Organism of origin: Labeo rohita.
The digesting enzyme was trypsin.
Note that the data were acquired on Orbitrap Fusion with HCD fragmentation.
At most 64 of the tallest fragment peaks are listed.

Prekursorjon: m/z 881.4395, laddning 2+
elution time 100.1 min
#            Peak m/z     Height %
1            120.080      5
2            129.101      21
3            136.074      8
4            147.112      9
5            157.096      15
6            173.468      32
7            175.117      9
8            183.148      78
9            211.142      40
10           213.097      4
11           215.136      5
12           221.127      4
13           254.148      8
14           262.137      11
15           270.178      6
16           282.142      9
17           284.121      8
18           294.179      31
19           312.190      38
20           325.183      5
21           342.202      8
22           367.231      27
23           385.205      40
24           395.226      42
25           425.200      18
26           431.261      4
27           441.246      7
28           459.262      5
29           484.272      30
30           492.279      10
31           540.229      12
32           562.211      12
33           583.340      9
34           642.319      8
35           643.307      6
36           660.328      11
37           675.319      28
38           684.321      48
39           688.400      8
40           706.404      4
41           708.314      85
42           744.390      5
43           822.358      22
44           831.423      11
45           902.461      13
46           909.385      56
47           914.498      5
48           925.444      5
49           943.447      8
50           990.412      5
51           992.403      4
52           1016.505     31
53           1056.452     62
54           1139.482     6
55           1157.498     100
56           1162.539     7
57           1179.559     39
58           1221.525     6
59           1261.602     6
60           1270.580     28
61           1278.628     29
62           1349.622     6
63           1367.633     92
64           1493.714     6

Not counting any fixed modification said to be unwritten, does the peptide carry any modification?
Yes. On the peptide: cyclisation to pyroglutamate on the N-terminus.

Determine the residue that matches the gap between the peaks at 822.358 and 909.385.
Gap 87.027: serine (S), residue mass 87.032.

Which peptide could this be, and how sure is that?
(pyro)-QGLLPLTFSNPADYDK, probability 0.99

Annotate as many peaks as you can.
120.080 -> imm F, 129.101 -> y1-18, 136.074 -> imm Y, 147.112 -> y1, 183.148 -> internal LP-28, 211.142 -> internal LP, 215.136 -> internal LT, 254.148 -> a3, 262.137 -> y2, 282.142 -> b3, 284.121 -> internal PAD, 294.179 -> internal PLT-18, 312.190 -> internal PLT, 367.231 -> a4, 395.226 -> b4, 425.200 -> y3, 492.279 -> b5, 540.229 -> y4, 562.211 -> internal PADYD, 660.328 -> internal PLTFSN, 675.319 -> y12-18^2, 684.321 -> y12^2, 688.400 -> b7-18, 706.404 -> b7, 708.314 -> y6, 822.358 -> y7, 909.385 -> y8, 1056.452 -> y9, 1139.482 -> y10-18, 1157.498 -> y10, 1270.580 -> y11, 1349.622 -> y12-18, 1367.633 -> y12

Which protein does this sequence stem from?
Aconitate hydratase, mitochondrial (H4Q32_016597, A0ABQ8M6J0), residues 793 to 808; the same sequence is also encoded elsewhere (other genes: 2).

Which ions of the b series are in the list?
b3, b4, b5 and b7.

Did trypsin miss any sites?
No missed sites.